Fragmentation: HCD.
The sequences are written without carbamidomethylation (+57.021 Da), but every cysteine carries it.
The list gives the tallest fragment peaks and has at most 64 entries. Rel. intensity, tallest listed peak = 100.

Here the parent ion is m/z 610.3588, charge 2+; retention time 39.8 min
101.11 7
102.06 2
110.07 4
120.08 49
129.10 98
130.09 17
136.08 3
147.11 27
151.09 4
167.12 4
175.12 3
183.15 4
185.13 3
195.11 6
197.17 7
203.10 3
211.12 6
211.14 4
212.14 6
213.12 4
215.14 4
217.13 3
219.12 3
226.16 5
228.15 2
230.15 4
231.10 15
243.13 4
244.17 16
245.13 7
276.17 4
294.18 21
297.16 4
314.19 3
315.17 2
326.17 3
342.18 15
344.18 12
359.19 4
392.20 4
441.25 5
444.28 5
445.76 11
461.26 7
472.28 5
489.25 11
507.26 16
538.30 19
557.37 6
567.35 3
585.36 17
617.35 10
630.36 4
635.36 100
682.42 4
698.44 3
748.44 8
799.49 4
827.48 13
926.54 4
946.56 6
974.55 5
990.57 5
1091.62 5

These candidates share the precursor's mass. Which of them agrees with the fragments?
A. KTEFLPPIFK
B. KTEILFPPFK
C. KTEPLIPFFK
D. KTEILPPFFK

Option D: KTEILPPFFK. b and y ions matched to peaks: 7 for A, 11 for B, 10 for C and 14 for D.

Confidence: almost certain
Peak assignments: a1 = 101.11, immonium E = 102.06, immonium F = 120.08, y1-H2O = 129.10, y1-NH3 = 130.09, y1 = 147.11, PP-CO internal = 167.12, LP-CO internal = 183.15, PP internal = 195.11, TE-CO internal = 203.10, LP internal = 211.14, b2-H2O = 212.14, b2-NH3 = 213.12, EI-CO internal = 215.14, PF-CO internal = 217.13, b2 = 230.15, TE internal = 231.10, EI internal = 243.13, PF internal = 245.13, y2-H2O = 276.17, y2 = 294.18, TEI-H2O internal = 326.17, PPF internal = 342.18, TEI internal = 344.18, b3 = 359.19, PFF internal = 392.20, y3 = 441.25, a4 = 444.28, b4 = 472.28, PPFF internal = 489.25, y4 = 538.30, a5 = 557.37, b5-H2O = 567.35, b5 = 585.36, y5 = 635.36, b6 = 682.42, y6 = 748.44, b8 = 926.54, y8 = 990.57, y9 = 1091.62